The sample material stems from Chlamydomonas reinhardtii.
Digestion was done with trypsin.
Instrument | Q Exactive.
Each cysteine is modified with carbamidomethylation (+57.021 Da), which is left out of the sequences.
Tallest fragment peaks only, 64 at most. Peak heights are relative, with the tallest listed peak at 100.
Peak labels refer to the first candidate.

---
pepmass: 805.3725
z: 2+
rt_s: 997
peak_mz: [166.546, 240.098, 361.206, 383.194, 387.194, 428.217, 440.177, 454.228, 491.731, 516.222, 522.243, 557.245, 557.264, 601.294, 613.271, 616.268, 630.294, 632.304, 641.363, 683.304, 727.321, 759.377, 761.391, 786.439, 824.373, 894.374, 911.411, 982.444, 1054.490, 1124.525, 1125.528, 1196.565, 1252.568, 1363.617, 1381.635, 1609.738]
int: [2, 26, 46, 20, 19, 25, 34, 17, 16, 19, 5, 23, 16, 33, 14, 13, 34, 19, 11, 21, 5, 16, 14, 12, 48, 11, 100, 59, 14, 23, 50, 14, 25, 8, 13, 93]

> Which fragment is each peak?
630.294	y5
824.373	y7 +GH
911.411	y8 +S
982.444	y9 +A
491.731	y9^2
1124.525	y11 +AA
1252.568	y13 +GA
1381.635	y14 +E
557.264	b6
516.222	y4-NH3
613.271	y5-NH3
894.374	y8-NH3
1363.617	y14-H2O
616.268	b14-H2O^2
1609.738	p

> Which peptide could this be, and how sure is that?
EVEGAAAASGHPGDWR
Match confidence: 99%